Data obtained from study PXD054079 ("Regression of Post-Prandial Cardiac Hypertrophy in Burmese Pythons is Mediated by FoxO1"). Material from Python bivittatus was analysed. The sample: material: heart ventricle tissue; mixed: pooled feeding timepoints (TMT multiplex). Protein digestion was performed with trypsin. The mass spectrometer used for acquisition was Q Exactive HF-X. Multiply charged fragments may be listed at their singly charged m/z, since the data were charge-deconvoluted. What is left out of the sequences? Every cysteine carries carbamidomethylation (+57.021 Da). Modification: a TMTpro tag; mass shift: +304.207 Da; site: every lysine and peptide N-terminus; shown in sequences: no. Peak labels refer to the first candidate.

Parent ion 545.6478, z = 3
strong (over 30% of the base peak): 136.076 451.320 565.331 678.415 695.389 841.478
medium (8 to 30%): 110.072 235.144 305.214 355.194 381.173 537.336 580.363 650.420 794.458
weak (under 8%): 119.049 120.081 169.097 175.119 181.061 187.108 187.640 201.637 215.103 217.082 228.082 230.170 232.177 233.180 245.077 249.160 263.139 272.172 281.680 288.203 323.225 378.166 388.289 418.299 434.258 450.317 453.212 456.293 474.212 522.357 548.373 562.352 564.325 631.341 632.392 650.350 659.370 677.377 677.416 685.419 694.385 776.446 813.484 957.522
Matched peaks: 451.320 y1 +K | 580.363 y2 +E | 695.389 y3 +D | 794.458 y4 +V | 957.522 y5 +Y | 565.331 b2 +PY | 678.415 b3 +I | 841.478 b4 +Y | 562.352 y2-H2O | 281.680 y2-H2O(2+) | 677.377 y3-H2O | 776.446 y4-H2O | 537.336 a2 | 650.420 a3 | 813.484 a4 | 187.108 int(VD-CO) | 215.103 int(VD) | 217.082 int(DE-CO) | 235.144 int(YV-CO) | 245.077 int(DE) | 263.139 int(YV) | 378.166 int(YVD) | 136.076 immonium Y | 305.214 tag ion
ID: PYIYVDEK (99%)
Chemical formula: C65[13C]14H121N11[15N]4O21; Calculated monoisotopic mass: 1633.9213 Da; Mass error: +0.2 ppm; Protein match: Alpha-2-macroglobulin-like protein 1 (LOC103063139, A0A9F5J6T7); Position in protein: 1051-1058; Precursor neutral mass: 1633.922 Da